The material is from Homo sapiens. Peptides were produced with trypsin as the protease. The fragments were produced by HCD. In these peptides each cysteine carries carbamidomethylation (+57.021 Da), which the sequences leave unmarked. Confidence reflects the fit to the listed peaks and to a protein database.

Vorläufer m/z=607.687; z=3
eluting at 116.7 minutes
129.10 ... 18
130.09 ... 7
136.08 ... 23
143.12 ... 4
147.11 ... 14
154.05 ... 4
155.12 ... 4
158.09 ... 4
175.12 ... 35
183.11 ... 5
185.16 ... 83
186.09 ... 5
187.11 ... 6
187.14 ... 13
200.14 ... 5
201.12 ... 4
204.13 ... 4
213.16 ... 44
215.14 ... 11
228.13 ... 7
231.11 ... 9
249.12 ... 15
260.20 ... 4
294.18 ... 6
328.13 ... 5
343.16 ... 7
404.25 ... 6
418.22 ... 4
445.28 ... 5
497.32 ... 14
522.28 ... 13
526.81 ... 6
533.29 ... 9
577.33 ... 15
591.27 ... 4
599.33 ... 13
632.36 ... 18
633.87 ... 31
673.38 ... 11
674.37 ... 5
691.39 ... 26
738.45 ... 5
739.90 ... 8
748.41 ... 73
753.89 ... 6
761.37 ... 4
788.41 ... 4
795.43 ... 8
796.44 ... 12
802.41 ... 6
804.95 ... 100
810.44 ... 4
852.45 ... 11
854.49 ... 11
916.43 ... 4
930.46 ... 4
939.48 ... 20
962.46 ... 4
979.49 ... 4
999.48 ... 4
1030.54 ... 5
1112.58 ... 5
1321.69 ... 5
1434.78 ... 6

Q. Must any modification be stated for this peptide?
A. Nope.

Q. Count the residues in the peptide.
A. It contains 15 residues.

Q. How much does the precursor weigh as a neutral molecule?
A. (m/z − 1.00728) × 3 = 1820.039 Da.

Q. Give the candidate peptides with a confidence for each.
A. LVINDLTYHVRPPKR
Certainty: 0.99
Could also be: none

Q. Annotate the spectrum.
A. [(175.12, "y1"), (497.32, "y4"), (445.28, "y7^2"), (526.81, "y8^2"), (577.33, "y9^2"), (633.87, "y10^2"), (691.39, "y11^2"), (748.41, "y12^2"), (804.95, "y13^2"), (854.49, "y14^2"), (213.16, "b2"), (158.09, "y1-17"), (739.90, "y12-17^2"), (796.44, "y13-17^2"), (185.16, "a2"), (187.14, "LT-28 internal"), (200.14, "IN-28 internal"), (215.14, "LT internal"), (228.13, "IN internal"), (343.16, "IND internal"), (136.08, "imm(Y)")]

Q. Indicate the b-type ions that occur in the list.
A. b2.

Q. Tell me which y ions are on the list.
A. y1, y4, y7, y8, y9, y10, y11, y12, y13 and y14.

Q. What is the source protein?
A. Calcium uniporter protein, mitochondrial (MCU, Q8NE86), residues 151 to 165.